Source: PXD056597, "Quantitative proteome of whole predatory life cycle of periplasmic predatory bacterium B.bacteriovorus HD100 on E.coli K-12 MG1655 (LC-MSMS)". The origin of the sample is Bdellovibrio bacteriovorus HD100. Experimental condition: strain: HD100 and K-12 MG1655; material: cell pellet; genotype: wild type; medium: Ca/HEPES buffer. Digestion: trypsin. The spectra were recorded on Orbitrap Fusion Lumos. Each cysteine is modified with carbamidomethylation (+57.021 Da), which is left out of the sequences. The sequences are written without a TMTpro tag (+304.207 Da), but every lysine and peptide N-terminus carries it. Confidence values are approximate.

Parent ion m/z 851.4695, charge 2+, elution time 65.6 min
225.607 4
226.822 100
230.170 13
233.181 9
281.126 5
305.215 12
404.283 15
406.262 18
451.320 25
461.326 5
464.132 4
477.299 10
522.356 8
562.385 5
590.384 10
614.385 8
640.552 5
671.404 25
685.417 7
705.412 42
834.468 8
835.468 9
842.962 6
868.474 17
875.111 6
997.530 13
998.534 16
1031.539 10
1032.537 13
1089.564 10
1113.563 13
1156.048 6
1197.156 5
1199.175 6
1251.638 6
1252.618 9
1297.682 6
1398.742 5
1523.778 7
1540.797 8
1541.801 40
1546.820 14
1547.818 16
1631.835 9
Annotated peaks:
intact tag 305.215
b1 406.262
y1 451.320
b2 477.299
a3 562.385
b3 590.384
y2 614.385
y3 671.404
b4 705.412
y4 834.468
prec-NH3++ 842.962
b5 868.474
y5 997.530
y5 iso1 998.534
b6 1031.539
b6 iso1 1032.537
Match: TALDYYGYK (confidence 99%)
PTMs: only the fixed ones; Formula: C68[13C]14H122N12[15N]4O22; Precursor error: -1.5 ppm; Bonds covered: 8 of 8; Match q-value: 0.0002; Taxon: Bdellovibrio bacteriovorus; Precursor neutral mass: 1700.924 Da